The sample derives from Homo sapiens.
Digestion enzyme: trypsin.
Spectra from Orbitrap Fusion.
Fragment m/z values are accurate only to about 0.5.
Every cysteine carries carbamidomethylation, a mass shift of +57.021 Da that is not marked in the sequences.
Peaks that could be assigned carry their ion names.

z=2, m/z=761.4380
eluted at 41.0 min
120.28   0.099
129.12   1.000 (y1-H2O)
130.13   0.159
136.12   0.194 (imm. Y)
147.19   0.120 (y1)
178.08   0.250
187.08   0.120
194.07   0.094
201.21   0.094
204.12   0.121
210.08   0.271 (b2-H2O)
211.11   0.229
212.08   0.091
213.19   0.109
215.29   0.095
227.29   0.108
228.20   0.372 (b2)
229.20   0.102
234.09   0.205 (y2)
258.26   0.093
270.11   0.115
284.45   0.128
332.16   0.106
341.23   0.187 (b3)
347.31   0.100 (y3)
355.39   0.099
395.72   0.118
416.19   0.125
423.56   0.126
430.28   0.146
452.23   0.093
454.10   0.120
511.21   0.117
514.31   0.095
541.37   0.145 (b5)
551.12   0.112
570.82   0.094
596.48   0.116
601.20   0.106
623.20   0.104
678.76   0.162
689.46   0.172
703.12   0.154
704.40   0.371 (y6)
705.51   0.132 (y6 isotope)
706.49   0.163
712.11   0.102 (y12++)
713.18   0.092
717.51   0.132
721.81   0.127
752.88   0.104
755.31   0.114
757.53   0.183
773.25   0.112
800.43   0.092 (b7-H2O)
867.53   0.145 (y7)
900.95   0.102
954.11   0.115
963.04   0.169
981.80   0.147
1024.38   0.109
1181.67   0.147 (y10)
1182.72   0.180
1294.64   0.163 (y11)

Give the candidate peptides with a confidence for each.
VKITVNYPPYISK
Posterior probability: 0.99
Other possibilities: none